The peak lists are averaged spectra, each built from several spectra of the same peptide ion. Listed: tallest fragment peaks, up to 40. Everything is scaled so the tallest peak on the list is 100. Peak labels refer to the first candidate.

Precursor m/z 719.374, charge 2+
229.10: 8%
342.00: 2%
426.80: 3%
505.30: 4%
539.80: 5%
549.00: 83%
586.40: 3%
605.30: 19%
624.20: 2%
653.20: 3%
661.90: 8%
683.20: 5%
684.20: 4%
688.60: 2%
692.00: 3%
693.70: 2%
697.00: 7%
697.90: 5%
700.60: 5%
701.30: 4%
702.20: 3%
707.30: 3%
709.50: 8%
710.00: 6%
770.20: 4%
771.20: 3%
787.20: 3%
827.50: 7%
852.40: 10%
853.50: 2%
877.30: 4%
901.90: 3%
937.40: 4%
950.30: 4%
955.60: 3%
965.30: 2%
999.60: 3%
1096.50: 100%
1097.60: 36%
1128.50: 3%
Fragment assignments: 999.60 (y7), 1096.50 (y8 +P), 549.00 (y8^2+), 605.30 (y9^2+ +I), 661.90 (y10^2+ +L), 229.10 (b2 +DL), 342.00 (b3 +I), 965.30 (b8), 1128.50 (b9 +Y), 852.40 (y6 or b7), 1097.60 (y8 13C)
Matches: {"DLIPFHELYYK": "very high, 99%"}
Modifications: none
Calculated mass: 1436.7340 Da
Explained intensity: 70%
Source protein: UDP-glucose:glycoprotein glucosyltransferase (gpt1, Q09140)
Taxon: Schizosaccharomyces pombe
Stretches of unproven order: F5-L8, Y10-K11

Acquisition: The sample comes from Schizosaccharomyces pombe. Which fragmentation method? CID. Expect fragment mass errors of up to 0.5 m/z.